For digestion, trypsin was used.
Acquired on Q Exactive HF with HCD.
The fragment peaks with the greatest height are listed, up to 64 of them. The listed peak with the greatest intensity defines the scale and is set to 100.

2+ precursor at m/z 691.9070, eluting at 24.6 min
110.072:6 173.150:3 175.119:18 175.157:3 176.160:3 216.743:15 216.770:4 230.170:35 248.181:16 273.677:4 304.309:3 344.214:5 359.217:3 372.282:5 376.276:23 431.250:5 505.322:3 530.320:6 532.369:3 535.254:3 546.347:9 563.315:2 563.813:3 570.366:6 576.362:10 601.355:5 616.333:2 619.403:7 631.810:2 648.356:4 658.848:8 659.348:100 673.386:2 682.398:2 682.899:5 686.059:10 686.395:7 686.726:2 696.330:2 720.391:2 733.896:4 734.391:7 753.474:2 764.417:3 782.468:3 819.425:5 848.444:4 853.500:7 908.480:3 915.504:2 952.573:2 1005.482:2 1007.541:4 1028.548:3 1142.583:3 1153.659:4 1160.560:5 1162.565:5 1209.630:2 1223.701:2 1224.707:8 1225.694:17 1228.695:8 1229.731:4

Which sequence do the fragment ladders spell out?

In neutral form, the 2+ precursor at m/z 691.9070 has a mass of 1381.799 Da.

Start at 19.018 (water plus a proton) and follow the y series from the C-terminus:
y1 376.276: +357.258 = K(+229.16)
y? 532.369: +156.093 = maybe R, or G + V; order not shown
y? 619.403: +87.034 = S
y? 782.468: +163.065 = Y
y? 853.500: +71.032 = A
y? 952.573: +99.073 = V
Delta mass, final y ion to intact peptide (MH+): 430.23 = maybe N + S, after taking off the terminal +229.16; order not shown

b series | from N-terminus | start H+ (1.007):
b1 344.214: +343.207 = N with the terminal +229.16
b2 431.250: +87.036 = S
b3 530.320: +99.070 = V
b4 601.355: +71.035 = A
b5 764.417: +163.062 = Y
b7 908.480: +144.063 = maybe G + S; order not shown
b8 1007.541: +99.061 = V
From the final b ion to the full peptide (MH+, water subtracted): 357.26 = K(+229.16)

From b 908.480, y 532.369 and the neutral mass: 57.03 = G

With a calculated mass of 1381.797 Da, [TMT6plex]-NSVAYSGVK[TMT6plex] is the matched peptide.

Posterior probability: 99%
Fragment matches:
mz,ion
376.276,y1
532.369,y3
619.403,y4
782.468,y5
853.500,y6
952.573,y7
344.214,b1
431.250,b2
530.320,b3
601.355,b4
764.417,b5
908.480,b7
1007.541,b8
682.899,precursor-H2O^2
230.170,tag ion